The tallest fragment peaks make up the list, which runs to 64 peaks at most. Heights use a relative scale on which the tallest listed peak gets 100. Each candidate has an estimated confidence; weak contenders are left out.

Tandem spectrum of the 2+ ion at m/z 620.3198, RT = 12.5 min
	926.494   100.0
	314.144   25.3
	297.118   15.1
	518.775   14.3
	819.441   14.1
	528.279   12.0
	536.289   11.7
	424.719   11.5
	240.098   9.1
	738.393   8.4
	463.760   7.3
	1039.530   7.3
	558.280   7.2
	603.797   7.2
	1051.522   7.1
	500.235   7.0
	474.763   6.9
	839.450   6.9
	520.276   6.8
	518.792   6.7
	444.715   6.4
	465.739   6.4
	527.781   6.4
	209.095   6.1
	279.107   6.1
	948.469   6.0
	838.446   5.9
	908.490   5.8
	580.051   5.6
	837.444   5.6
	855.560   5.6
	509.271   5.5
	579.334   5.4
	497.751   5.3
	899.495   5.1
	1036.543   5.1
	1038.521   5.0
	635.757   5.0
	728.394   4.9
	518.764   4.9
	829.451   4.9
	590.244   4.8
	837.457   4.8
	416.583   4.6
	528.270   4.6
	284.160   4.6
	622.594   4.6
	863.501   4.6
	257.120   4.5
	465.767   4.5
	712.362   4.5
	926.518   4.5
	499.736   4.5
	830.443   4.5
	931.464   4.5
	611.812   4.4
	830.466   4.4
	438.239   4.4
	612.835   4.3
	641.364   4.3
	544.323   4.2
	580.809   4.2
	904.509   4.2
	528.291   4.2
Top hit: GQQPTSLHTTVA (very high)
Mods: none
Elemental formula: C52H86N16O19
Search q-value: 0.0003
Protein match: CCR4-NOT transcription complex subunit 4 (Cnot4, Q8BT14)
Organism: Mus musculus
Peak identities: {"528.28": "y_5", "641.36": "y_6", "728.39": "y_7", "829.45": "y_8", "926.49": "y_9", "527.78": "y_10²⁺", "314.14": "b_3", "712.36": "b_7", "1051.52": "b_10", "908.49": "y_9-H2O", "1036.54": "y_10-H2O", "518.78": "y_10-H2O²⁺", "297.12": "b_3-NH3", "611.81": "parent-NH3²⁺"}

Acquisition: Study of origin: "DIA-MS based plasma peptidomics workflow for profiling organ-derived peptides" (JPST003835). Sample from Mus musculus. Sample conditions: material: muscle; extract: endogenous peptide extract. The peptides were measured without protease digestion. Instrument used: timsTOF HT.